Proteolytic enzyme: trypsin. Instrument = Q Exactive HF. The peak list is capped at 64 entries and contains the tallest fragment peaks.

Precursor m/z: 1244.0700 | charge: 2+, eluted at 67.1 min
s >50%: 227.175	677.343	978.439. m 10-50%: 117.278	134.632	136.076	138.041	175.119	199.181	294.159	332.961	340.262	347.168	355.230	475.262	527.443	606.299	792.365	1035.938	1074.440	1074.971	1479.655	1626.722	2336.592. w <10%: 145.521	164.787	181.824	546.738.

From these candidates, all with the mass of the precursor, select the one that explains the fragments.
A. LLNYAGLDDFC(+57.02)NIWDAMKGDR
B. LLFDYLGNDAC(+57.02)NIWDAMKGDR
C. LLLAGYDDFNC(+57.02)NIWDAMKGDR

C (LLLAGYDDFNC(+57.02)NIWDAMKGDR).

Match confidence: confident, 99%
Annotation: imm(Y) = 136.076, y1 = 175.119, a2 = 199.181, b2 = 227.175, b3 = 340.262, y3 = 347.168, y4 = 475.262, y5 = 606.299, y6 = 677.343, y7 = 792.365, y8 = 978.439, y18++ = 1074.440, y12 = 1479.655, y13 = 1626.722